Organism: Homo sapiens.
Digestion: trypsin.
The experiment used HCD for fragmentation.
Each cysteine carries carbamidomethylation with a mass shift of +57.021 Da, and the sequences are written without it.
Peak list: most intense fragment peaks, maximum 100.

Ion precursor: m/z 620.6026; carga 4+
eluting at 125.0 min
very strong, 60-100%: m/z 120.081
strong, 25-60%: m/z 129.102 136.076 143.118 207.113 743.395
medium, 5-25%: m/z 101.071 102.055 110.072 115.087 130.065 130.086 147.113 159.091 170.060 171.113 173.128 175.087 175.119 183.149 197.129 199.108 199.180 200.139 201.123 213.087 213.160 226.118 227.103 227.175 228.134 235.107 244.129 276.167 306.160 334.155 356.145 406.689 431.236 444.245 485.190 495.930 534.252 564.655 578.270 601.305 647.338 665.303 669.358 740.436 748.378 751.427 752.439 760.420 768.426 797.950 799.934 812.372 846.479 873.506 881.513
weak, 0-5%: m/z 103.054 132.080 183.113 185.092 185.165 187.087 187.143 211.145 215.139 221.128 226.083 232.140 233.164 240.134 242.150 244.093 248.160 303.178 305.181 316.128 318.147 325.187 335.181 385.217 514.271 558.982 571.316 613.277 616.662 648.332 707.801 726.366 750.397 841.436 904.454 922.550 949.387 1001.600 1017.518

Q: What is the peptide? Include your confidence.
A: KDSIPQVLLPEEEKLIIEETR
Certainty: 0.90

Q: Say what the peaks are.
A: 175.119 -> y1; 276.167 -> y2; 534.252 -> y4; 647.338 -> y5; 760.420 -> y6; 873.506 -> y7; 1001.600 -> y8; 743.395 -> y12²⁺; 495.930 -> y12³⁺; 799.934 -> y13²⁺; 571.316 -> y14³⁺; 244.129 -> b2; 444.245 -> b4; 669.358 -> b6; 335.181 -> b6²⁺; 768.426 -> b7; 881.513 -> b8; 226.118 -> b2-H2O; 227.103 -> b2-NH3; 325.187 -> int PQV; 356.145 -> int PEE; 485.190 -> int PEEE; 726.366 -> int PEEEKL; 101.071 -> immonium Q; 102.055 -> immonium E

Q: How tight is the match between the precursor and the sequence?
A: From the calculated m/z, 620.5968, an error of +9.3 ppm follows.

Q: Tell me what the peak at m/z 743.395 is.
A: m/z 743.395 is identified as y12²⁺, representing the last 12 residues (PEEEKLIIEETR), charge 2+.

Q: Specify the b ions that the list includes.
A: b2, b4, b6, b7 and b8.